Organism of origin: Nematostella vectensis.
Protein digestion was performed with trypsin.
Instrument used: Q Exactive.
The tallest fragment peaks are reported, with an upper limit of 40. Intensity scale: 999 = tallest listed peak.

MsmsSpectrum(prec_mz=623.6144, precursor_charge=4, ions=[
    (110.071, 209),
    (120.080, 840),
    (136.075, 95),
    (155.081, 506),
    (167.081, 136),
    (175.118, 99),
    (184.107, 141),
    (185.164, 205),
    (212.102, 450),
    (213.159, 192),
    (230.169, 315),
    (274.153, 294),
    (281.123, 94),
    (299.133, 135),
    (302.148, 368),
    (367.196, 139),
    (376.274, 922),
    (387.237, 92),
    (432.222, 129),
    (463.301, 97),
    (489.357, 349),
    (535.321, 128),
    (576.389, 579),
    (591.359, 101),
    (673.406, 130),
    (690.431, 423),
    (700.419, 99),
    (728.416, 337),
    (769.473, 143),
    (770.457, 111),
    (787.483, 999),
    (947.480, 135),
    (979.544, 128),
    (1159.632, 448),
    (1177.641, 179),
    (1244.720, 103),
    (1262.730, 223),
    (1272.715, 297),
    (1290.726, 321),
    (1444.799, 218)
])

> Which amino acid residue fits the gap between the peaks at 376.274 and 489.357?
Difference 113.083, in line with leucine or isoleucine (L/I) (residue mass 113.084).

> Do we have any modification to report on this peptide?
Yes. Reportable: a TMT 6/10/11-plex tag on K21.

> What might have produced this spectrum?
1) VILHQHPPGPTIPGFLPNSLK[TMT6plex]	0.99

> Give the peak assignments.
110.071 H immonium
120.080 F immonium
155.081 int(PG)
184.107 int(PN-CO)
185.164 a2
212.102 int(PN)
213.159 b2
230.169 cleaved tag
281.123 int(PNS-H2O)
299.133 int(PNS)
302.148 int(PGF)
376.274 y1
463.301 b4
489.357 y2
576.389 y3
591.359 b5
673.406 y4-NH3
690.431 y4
700.419 a6
728.416 b6
769.473 y5-H2O
770.457 y5-NH3
787.483 y5
979.544 b9
1159.632 b11-H2O
1177.641 b11
1262.730 a12
1272.715 b12-H2O
1290.726 b12
1444.799 b14

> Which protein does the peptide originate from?
Failed axon connections homolog (NEMVEDRAFT_v1g98829, A7RZI7), residues 1 to 21.